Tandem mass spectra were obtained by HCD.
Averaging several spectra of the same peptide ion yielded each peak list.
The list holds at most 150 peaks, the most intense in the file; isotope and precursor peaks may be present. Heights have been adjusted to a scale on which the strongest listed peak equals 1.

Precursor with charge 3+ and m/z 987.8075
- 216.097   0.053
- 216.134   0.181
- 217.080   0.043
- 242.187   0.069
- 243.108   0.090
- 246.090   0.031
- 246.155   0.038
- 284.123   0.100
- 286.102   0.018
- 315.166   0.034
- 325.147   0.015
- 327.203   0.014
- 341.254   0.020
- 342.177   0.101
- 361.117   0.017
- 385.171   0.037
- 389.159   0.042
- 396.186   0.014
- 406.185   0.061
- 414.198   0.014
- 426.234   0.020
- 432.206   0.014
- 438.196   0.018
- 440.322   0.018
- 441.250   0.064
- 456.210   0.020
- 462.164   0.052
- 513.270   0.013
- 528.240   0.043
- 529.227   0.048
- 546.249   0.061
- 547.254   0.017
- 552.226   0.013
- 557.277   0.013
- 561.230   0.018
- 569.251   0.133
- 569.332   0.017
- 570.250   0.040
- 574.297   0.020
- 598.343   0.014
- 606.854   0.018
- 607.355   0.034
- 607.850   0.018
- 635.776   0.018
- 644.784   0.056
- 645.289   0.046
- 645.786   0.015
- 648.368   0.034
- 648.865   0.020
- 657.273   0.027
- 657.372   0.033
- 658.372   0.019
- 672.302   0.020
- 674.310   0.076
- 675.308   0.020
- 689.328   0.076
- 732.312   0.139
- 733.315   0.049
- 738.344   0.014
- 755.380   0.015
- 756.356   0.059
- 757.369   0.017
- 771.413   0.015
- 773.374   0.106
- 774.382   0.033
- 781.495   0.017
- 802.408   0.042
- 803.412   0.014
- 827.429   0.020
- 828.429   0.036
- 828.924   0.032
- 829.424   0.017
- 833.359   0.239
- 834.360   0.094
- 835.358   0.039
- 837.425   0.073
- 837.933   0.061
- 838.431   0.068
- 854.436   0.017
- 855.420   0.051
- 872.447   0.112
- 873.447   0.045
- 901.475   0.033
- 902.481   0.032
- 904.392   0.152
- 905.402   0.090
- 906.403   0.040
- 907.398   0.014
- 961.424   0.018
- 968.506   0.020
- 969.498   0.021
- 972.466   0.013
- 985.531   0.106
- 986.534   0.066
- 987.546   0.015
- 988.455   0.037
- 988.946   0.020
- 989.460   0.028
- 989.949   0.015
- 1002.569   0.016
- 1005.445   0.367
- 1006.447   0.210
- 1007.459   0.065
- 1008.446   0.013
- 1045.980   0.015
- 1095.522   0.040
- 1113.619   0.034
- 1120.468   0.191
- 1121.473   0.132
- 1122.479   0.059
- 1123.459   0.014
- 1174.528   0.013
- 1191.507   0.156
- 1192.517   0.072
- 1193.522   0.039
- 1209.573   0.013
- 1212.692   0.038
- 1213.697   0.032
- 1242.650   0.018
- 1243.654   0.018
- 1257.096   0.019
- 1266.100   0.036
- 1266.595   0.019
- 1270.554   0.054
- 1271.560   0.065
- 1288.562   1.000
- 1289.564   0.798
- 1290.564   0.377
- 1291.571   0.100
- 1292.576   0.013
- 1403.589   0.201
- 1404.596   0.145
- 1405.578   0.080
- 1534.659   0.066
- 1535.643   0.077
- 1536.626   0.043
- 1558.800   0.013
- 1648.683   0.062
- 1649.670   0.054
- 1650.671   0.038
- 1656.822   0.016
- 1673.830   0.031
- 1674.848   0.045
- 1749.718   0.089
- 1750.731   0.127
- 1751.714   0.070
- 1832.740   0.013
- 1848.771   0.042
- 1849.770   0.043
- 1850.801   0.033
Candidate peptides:
#1 DTSKNQVVLKVTNMDPADTATYYC[Carbamidomethyl]AR (0.99)
Molecular formula: C125H201N35O44S2
Share of listed intensity explained: 89%
Cleavages seen: 21 of 25
Order not shown by the fragments: D1-T2, S3-K4, N13-M14, A25-R26
Matched peaks: 246.16 (y2 +AR), 406.19 (y3 +C[Carbamidomethyl]), 569.25 (y4 +Y), 732.31 (y5 +Y), 833.36 (y6 +T), 904.39 (y7 +A), 1005.45 (y8 +T), 1120.47 (y9 +D), 1191.51 (y10 +A), 1288.56 (y11 +P), 644.78 (y11^2+), 1403.59 (y12 +D), 1648.68 (y14 +NM), 1749.72 (y15 +T), 1848.77 (y16 +V), 217.08 (b2 +DT), 432.21 (b4 +SK), 546.25 (b5 +N), 674.31 (b6 +Q), 773.37 (b7 +V), 872.45 (b8 +V), 985.53 (b9 +L), 1113.62 (b10 +K), 1212.69 (b11 +V), 606.85 (b11^2+), 657.37 (b12^2+ +T), 1558.80 (b14 +NM), 1673.83 (b15 +D), 837.43 (b15^2+), 389.16 (y3-17), 552.23 (y4-17), 1270.55 (y11-18), 635.78 (y11-18^2+), 1257.10 (y22-17^2+), 286.10 (b3-18), 414.20 (b4-18), 528.24 (b5-18), 529.23 (b5-17), 657.27 (b6-17), 756.36 (b7-17), 854.44 (b8-18), 855.42 (b8-17), 968.51 (b9-17), 598.34 (b11-17^2+), 648.37 (b12-18^2+), 771.41 (b14-17^2+), 1656.82 (b15-17), 828.43 (b15-18^2+), 216.10 (internal-TN), 216.13 (internal-SK), 242.19 (internal-LK), 243.11 (internal-NQ), 246.09 (internal-NM), 284.12 (internal-DPA), 315.17 (internal-VTN), 327.20 (internal-QVV), 341.25 (internal-VLK), 342.18 (internal-NQV), 361.12 (internal-NMD), 385.17 (internal-PADT), 440.32 (internal-VVLK), 441.25 (internal-NQVV), 456.21 (internal-PADTA), 462.16 (internal-TNMD), 547.25 (b5 isotope), 570.25 (y4 isotope), 645.29 (y11^2+ isotope), 645.79 (y11^2+ 2nd isotope), 648.87 (b12-18^2+ isotope), 675.31 (b6 isotope), 733.32 (y5 isotope), 757.37 (b7-17 isotope), 774.38 (b7 isotope), 828.92 (b15-18^2+ isotope), 829.42 (b15-18^2+ 2nd isotope), 834.36 (y6 isotope), 835.36 (y6 2nd isotope), 837.93 (b15^2+ isotope), 838.43 (b15^2+ 2nd isotope), 873.45 (b8 isotope), 905.40 (y7 isotope), 906.40 (y7 2nd isotope), 907.40 (y7 3rd isotope), 969.50 (b9-17 isotope), 986.53 (b9 isotope), 987.55 (b9 2nd isotope), 1006.45 (y8 isotope), 1007.46 (y8 2nd isotope), 1008.45 (y8 3rd isotope), 1121.47 (y9 isotope), 1122.48 (y9 2nd isotope), 1192.52 (y10 isotope), 1193.52 (y10 2nd isotope), 1213.70 (b11 isotope), 1271.56 (y11-18 isotope), 1289.56 (y11 isotope), 1290.56 (y11 2nd isotope), 1291.57 (y11 3rd isotope), 1404.60 (y12 isotope), 1405.58 (y12 2nd isotope), 1649.67 (y14 isotope), 1650.67 (y14 2nd isotope), 1674.85 (b15 isotope), 1750.73 (y15 isotope), 1751.71 (y15 2nd isotope), 1849.77 (y16 isotope), 1850.80 (y16 2nd isotope)